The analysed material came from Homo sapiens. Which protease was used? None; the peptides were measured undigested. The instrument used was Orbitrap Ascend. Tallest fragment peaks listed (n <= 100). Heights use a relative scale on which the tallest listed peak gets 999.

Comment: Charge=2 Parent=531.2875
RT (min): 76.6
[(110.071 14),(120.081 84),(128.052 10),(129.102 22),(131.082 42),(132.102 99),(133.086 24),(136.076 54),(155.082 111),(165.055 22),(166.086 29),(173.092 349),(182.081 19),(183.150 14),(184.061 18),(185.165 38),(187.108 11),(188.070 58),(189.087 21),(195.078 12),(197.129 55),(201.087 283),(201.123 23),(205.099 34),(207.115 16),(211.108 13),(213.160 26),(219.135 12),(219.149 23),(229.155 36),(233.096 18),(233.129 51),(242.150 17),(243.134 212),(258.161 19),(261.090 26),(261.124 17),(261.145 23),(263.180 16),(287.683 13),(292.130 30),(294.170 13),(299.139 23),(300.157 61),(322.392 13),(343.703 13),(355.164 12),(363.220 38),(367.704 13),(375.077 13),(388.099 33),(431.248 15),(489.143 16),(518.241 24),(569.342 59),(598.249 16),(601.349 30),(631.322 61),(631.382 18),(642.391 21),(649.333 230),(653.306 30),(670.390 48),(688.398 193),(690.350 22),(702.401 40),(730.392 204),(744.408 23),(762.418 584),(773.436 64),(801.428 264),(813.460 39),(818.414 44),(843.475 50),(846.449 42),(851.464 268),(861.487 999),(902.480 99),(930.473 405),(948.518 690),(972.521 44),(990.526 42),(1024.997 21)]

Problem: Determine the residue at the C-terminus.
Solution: Leucine or isoleucine (L/I).

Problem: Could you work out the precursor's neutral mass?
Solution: The calculation (m/z − 1.00728) × 2 returns 1060.560 Da.

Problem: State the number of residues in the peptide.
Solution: Peptide length = 9 residues.

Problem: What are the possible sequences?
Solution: AEVLRTMEL, 99%

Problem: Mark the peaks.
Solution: 132.102 y1 | 173.092 a2 | 185.165 int VL-CO | 201.087 b2 | 205.099 int TM-CO | 213.160 int VL | 233.096 int TM | 243.134 y2-H2O | 261.090 int ME | 261.145 y2 | 300.157 b3 | 431.248 y7^2+ | 518.241 int RTME | 569.342 b5 | 631.322 y5-H2O | 642.391 a6 | 649.333 y5 | 670.390 b6 | 744.408 y6-H2O | 762.418 y6 | 773.436 a7 | 801.428 b7 | 843.475 y7-H2O | 861.487 y7 | 902.480 a8 | 930.473 b8 | 972.521 y8-H2O | 990.526 y8